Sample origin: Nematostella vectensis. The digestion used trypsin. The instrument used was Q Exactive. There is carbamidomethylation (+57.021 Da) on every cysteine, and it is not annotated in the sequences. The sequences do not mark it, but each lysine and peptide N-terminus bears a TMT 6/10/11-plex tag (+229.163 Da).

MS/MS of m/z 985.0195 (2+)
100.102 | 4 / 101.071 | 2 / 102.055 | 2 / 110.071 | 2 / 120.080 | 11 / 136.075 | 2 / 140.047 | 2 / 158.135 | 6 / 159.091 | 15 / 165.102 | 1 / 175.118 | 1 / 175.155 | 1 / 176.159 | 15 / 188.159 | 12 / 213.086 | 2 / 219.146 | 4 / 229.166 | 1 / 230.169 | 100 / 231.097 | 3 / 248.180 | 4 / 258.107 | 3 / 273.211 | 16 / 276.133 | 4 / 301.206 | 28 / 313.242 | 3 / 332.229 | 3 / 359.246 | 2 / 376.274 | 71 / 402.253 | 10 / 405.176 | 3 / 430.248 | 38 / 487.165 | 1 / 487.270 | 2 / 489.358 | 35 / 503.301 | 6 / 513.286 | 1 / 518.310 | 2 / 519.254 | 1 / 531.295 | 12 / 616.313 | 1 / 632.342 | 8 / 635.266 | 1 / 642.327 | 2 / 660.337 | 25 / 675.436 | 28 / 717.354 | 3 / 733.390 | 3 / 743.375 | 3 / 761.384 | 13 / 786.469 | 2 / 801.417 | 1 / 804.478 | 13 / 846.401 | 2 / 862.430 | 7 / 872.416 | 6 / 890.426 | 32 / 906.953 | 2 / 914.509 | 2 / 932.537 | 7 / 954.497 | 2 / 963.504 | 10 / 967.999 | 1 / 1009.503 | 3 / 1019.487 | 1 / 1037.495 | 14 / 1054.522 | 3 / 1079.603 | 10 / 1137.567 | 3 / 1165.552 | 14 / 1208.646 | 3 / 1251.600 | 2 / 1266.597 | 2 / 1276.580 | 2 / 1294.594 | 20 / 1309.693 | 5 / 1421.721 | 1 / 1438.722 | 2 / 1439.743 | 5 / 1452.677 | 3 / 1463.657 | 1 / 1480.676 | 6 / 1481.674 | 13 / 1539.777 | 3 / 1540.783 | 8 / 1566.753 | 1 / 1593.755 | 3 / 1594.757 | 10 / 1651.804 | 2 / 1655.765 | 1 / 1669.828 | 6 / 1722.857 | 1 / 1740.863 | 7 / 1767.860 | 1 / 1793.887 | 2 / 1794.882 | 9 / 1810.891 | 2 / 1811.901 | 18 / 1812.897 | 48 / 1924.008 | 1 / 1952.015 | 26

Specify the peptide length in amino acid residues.
A total of 12 residues.

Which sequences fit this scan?
AETETEFQEWLK
Confidence: near certain

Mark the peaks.
376.27: y1 +K | 489.36: y2 +L | 675.44: y3 +W | 804.48: y4 +E | 932.54: y5 +Q | 1079.60: y6 +F | 1208.65: y7 +E | 1309.69: y8 +T | 1438.72: y9 +E | 1539.78: y10 +T | 301.21: b1 +A | 430.25: b2 +E | 531.30: b3 +T | 660.34: b4 +E | 761.38: b5 +T | 890.43: b6 +E | 1037.50: b7 +F | 1165.55: b8 +Q | 1294.59: b9 +E | 1480.68: b10 +W | 1593.76: b11 +L | 359.25: y1-17 | 786.47: y4-18 | 1421.72: y9-17 | 1651.80: y11-17 | 513.29: b3-18 | 642.33: b4-18 | 743.38: b5-18 | 872.42: b6-18 | 1019.49: b7-18 | 1276.58: b9-18 | 1463.66: b10-17 | 273.21: a1 | 402.25: a2 | 503.30: a3 | 632.34: a4 | 733.39: a5 | 862.43: a6 | 1009.50: a7 | 1266.60: a9 | 1452.68: a10 | 213.09: int. ET-18 | 231.10: int. ET | 258.11: int. QE | 276.13: int. FQ | 405.18: int. EFQ | 101.07: immonium Q | 102.06: immonium E | 120.08: immonium F | 159.09: immonium W | 230.17: cleaved tag